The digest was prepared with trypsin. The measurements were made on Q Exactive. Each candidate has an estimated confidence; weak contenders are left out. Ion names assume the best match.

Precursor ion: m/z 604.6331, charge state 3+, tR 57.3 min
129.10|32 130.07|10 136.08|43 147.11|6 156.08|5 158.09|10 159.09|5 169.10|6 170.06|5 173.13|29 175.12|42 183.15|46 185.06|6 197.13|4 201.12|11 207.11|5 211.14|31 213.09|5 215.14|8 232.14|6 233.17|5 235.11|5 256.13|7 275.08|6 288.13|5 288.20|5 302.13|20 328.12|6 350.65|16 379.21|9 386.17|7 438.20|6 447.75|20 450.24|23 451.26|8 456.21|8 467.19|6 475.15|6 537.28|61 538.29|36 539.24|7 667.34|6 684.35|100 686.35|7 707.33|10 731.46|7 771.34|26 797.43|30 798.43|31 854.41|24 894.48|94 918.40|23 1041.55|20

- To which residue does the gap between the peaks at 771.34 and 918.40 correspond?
  A gap of 147.06 fits phenylalanine (F), residue mass 147.07.

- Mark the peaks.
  {"y1+": 175.12, "y2+": 232.14, "y3+": 379.21, "y4+": 450.24, "y5+": 537.28, "y6+": 684.35, "y7+": 797.43, "y8+": 894.48, "y8++": 447.75, "y9+": 1041.55, "b4+": 456.21, "b5++": 302.13, "b6++": 350.65, "b7+": 771.34, "b7++": 386.17, "b8+": 918.40, "y1-NH3+": 158.09, "b4-H2O+": 438.20, "b8-CH4SO+": 854.41, "int(PA)": 169.10, "int(PL-CO)": 183.15, "int(FS-CO)": 207.11, "int(PL)": 211.14, "int(PD)": 213.09, "int(FS)": 235.11, "int(PDD)": 328.12, "int(PDDM(ox))": 475.15}

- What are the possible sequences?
  KPDDM(ox)PAFPLFSAFGR, 0.99

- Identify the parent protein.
  Choline transporter-like protein 2 (Slc44a2, Q8BY89), residues 481 to 496.